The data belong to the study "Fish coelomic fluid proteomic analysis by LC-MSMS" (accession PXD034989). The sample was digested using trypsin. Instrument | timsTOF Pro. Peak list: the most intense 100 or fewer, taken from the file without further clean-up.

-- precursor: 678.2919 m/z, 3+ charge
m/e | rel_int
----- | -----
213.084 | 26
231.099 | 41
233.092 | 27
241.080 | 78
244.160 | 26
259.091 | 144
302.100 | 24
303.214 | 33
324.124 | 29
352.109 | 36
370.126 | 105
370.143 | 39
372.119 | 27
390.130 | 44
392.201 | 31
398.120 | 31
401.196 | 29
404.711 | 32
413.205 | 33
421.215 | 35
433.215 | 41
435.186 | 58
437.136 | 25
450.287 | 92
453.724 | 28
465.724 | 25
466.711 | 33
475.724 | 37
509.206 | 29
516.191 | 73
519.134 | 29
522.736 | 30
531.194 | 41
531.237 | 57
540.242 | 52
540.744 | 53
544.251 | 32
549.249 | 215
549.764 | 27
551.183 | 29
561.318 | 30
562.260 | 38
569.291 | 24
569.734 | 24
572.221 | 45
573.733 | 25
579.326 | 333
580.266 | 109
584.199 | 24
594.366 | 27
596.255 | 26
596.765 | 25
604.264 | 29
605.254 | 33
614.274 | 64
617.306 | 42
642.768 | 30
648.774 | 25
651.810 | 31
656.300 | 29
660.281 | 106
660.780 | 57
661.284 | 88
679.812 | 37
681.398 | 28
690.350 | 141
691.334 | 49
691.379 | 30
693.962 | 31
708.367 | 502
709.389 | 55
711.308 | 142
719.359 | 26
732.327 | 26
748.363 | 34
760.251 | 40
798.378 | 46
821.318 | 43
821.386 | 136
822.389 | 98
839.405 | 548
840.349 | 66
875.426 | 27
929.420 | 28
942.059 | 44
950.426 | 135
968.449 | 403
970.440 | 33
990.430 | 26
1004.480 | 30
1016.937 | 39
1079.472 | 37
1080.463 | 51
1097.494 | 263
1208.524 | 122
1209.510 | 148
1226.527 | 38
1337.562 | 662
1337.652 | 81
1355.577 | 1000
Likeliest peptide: MSSLSYSPPFEEEDVC[Carbamidomethyl]R (35%)
Neutral mass: 2031.854 Da
Identified fragments: 1355.577 (b12), 1337.562 (b12-H2O), 1097.494 (b10), 549.249 (y4), 950.426 (b9), 1208.524 (b11-H2O), 660.281 (y5-H2O), 661.284 (y5-H2O M+1), 435.186 (internal SYSP), 531.237 (y4-H2O), 1016.937 (precursor^2), 1226.527 (b11)